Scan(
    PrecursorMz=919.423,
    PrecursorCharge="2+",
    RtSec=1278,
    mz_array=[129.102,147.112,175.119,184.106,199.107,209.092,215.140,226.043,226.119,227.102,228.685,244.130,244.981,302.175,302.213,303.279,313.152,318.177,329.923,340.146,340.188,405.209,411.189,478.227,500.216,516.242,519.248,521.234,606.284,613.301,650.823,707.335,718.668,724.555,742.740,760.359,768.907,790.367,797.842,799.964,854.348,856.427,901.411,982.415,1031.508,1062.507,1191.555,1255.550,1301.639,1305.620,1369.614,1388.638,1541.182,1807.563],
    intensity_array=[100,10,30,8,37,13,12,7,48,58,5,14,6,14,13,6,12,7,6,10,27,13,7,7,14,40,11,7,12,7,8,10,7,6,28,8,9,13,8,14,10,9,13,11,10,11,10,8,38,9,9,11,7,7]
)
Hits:
1. DKPELC[Carbamidomethyl]LQM[Oxidation]TSNSGNK - 0.99
Modifications: carbamidomethylation on C6 and oxidation on M9; Calculated mass: 1836.8346 Da; Intensity explained: 46%; Bonds covered: 9 of 15; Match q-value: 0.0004; Protein's organism: Phaeodactylum tricornutum; Order not shown by the fragments: D1-K2, P3-L5, C6-L7, Q8-M9, G14-N15
Fragment matches:
* 147.112 = y1
* 318.177 = y3
* 405.209 = y4
* 519.248 = y5
* 606.284 = y6
* 707.335 = y7
* 982.415 = y9
* 1255.550 = y11
* 244.130 = b2
* 856.427 = b7
* 129.102 = y1-H2O
* 790.367 = y8-CH4SO
* 1031.508 = y10-CH4SO
* 226.119 = b2-H2O
* 227.102 = b2-NH3
* 340.188 = int. PEL
* 500.216 = int. PELC[Carbamidomethyl]
* 613.301 = int. PELC[Carbamidomethyl]L

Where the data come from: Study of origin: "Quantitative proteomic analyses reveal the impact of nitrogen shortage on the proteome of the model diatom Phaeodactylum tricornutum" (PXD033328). Organism: Phaeodactylum tricornutum. Sample conditions: strain: Pt1 CCMP2561; material: cells; time: 7 days. Digestion of the proteins employed trypsin. Acquisition: HCD on Q Exactive HF.